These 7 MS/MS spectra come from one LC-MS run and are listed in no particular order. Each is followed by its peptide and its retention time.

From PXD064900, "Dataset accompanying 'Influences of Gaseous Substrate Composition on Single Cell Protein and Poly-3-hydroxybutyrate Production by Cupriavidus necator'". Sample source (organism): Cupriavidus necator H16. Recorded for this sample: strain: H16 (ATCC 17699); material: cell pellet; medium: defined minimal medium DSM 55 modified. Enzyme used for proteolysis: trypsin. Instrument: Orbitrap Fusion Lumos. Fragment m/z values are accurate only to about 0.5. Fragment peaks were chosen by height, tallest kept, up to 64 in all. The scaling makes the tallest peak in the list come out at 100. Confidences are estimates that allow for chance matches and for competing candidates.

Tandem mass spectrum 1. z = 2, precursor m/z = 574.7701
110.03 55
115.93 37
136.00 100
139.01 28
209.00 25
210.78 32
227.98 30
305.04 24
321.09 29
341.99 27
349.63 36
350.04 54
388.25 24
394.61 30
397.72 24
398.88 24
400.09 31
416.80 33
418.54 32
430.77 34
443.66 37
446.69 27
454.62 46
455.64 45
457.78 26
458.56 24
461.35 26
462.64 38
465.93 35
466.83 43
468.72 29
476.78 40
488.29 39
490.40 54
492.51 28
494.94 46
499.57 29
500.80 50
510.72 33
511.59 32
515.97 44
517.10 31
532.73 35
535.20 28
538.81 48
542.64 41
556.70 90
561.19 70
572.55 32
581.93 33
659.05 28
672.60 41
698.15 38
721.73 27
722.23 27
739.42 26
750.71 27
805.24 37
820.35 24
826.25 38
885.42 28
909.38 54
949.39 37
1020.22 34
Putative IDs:
- DAYTHADLSR (confidence 99%)
Fragment annotation: imm(Y) 136.00 | y5 561.19 | imm(H) 110.03 | y4 490.40 | b3 350.04 | y6 698.15 | y6(2+) 349.63 | y7(2+) 400.09 | b6 659.05
Eluted at 37.5 min

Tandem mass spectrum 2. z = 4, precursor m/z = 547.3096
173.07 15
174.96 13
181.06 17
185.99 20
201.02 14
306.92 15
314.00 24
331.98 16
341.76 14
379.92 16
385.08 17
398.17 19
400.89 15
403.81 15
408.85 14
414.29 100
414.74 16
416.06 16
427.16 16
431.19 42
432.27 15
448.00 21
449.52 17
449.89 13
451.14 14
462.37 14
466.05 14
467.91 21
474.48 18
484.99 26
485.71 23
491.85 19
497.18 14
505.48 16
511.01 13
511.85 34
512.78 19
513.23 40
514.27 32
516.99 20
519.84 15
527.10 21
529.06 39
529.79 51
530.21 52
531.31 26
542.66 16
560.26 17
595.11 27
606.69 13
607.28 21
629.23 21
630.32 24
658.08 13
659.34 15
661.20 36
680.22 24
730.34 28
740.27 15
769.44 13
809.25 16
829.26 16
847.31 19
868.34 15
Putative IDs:
- ANKIADAYKIDGVPTVVVQGK (confidence 99%)
Fragment annotation: y8(2+) 414.29 | y5 530.21 | y4 431.19 | y5-NH3 513.23 | y7 730.34 | b13(2+) 680.22 | b3 or y3-H2O 314.00 | y6 629.23 | b2 185.99 | b8 847.31 | y3 331.98 | b4 427.16 | y4 isotope 432.27
Eluted at 94.1 min

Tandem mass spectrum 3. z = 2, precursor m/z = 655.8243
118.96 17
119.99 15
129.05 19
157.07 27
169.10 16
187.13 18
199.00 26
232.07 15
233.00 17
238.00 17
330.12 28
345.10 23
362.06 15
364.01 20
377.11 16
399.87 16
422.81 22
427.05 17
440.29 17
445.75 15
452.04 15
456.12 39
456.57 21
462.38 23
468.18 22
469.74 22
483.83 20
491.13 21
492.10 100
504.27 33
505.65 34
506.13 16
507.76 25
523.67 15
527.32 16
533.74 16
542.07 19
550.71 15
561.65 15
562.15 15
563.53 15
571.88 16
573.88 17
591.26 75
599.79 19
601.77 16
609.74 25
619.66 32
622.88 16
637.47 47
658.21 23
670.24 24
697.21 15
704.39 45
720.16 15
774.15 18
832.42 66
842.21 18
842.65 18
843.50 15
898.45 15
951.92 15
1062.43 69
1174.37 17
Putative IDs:
- M(ox)TDDGAIVFLGR (confidence 99%)
Fragment annotation: y4 492.10 | y5 591.26 | y10 1062.43 | y8 832.42 | y6 704.39 | y1-H2O 157.07 | y3 345.10 | b3 364.01 | b7 720.16 | y2 232.07
Eluted at 98.9 min

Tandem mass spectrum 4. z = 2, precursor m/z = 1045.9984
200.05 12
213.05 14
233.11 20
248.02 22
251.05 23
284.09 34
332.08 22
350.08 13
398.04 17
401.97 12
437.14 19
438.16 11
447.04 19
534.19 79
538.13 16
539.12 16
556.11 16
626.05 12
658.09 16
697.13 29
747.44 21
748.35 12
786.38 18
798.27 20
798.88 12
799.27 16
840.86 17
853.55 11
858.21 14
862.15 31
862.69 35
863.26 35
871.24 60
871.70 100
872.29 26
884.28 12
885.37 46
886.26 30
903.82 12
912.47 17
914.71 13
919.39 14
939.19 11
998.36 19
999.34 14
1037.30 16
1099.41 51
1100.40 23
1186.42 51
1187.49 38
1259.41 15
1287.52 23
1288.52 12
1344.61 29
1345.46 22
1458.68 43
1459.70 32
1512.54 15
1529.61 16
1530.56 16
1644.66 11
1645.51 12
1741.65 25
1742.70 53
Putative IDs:
- YSVPDANGTSTLSTYSQATK (confidence 99%)
Fragment annotation: y17(2+) 871.70 | y5 534.19 | y11 1186.42 | y10 1099.41 | y8 885.37 | y14 1458.68 | y11 isotope 1187.49 | y14 isotope 1459.70 | y8 isotope 886.26 | y13 1344.61 | y6 697.13 | y17 1741.65 | b2 251.05 | y10 isotope 1100.40 | y12 1287.52 | y13 isotope 1345.46 | y2 248.02 | b3-H2O 332.08 | b7 747.44 | y7 798.27 | b2-H2O 233.11 | y9 998.36 | b4 or y4 447.04 | b8-H2O 786.38 | y15 1529.61 | y15 isotope 1530.56 | y15-NH3 1512.54 | y9 isotope 999.34 | b3 350.08 | b7 isotope 748.35 | y12 isotope 1288.52 | y16 or b16 1644.66
Eluted at 86.9 min

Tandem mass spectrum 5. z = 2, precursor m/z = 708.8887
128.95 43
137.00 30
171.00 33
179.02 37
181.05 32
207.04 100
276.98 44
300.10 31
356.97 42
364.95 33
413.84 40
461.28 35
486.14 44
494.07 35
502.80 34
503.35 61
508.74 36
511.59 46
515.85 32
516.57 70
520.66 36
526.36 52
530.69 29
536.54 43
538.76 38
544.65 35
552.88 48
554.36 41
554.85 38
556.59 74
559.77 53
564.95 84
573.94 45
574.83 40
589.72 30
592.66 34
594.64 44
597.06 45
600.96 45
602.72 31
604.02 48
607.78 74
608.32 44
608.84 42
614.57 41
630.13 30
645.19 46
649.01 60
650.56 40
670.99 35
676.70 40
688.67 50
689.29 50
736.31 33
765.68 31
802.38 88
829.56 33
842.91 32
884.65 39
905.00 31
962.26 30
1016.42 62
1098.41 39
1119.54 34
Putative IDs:
- TTPTTLLDLAGASR (confidence 99%)
Fragment annotation: y8 802.38 | y12(2+) 607.78 | y10 1016.42 | y7 689.29 | y10(2+) 508.74 | y5 461.28 | b3 300.10
Eluted at 109.2 min

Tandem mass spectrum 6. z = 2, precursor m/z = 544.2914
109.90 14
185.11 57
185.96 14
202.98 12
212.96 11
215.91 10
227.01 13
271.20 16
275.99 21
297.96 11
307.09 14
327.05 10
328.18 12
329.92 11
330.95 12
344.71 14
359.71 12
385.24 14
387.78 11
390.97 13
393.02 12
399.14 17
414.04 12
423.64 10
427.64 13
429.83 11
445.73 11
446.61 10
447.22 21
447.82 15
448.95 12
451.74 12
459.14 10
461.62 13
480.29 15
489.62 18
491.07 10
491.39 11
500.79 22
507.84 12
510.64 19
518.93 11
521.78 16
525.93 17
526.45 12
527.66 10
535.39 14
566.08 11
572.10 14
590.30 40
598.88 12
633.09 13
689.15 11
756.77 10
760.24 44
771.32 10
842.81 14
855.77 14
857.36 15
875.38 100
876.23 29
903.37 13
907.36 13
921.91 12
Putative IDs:
- IVDAVQADTR (confidence 99%)
Fragment annotation: y8 875.38 | a2 185.11 | y7 760.24 | y5 590.30 | y8 isotope 876.23 | y2 275.99 | b4 399.14 | b5-H2O 480.29 | p-H2O(2+) 535.39 | y3 390.97 | b3 328.18 | b2 212.96 | y6 689.15
Eluted at 43.3 min

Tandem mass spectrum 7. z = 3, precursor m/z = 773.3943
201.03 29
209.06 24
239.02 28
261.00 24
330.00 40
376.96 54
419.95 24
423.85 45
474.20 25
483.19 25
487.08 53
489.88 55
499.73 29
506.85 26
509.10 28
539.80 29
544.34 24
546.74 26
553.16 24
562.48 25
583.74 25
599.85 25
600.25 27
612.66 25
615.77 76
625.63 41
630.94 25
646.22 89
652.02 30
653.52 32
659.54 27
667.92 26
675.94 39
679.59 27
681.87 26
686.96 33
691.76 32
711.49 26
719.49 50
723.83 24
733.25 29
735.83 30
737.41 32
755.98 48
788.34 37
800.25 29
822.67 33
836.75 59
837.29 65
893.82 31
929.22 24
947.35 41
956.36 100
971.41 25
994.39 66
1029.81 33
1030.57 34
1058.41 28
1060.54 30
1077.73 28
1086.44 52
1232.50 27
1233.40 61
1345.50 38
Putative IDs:
- YPASLNPETLFEPAEREAVGK (confidence 99%)
Fragment annotation: y9 956.36 | b6 646.22 | y18(2+) 994.39 | y15(2+) 837.29 | b11 1233.40 | b10 or b20(2+) 1086.44 | y12 1345.50 | y7 788.34 | y19(2+) 1029.81 | y19(3+) 686.96 | y16(2+) 893.82 | b19(2+) or a10 1058.41 | y11 1232.50 | b12(2+) 681.87 | y13(3+) 483.19 | y13(2+) 723.83 | b2 261.00
Eluted at 124.6 min